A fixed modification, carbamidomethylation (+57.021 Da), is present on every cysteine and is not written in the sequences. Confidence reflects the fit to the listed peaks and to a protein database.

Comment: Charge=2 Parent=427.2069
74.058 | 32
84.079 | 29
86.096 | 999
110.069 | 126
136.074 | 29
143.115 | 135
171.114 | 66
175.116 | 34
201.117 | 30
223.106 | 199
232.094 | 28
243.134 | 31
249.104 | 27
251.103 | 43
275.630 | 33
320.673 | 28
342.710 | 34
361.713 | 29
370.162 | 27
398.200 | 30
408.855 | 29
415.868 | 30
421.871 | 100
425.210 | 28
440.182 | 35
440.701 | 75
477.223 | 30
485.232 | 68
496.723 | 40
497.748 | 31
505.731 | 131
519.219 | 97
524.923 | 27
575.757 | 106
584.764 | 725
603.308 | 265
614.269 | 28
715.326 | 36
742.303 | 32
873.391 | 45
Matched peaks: 175.116: y1 +R | 603.308: y5 | 251.103: b2 +SY | 223.106: a2 | 86.096: imm L/I | 136.074: imm Y
ID: SYGELER
ID confidence: 55%

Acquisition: The sample derives from Haloferax mediterranei ATCC 33500. The sample: strain: R-4 (ATCC 33500); material: membrane fraction (detergent micelles); genotype: wild type; treatment: anaerobic with 50 mM nitrate (denitrifying); time: 6 days anaerobic incubation; medium: 20% salt water with 0.5% yeast extract; extract: Triton X-100 solubilised membrane proteins; method: reversed-phase peptide LC, positive ESI QTOF, Auto MS/MS. Cleaved with trypsin. Which fragmentation method? CID.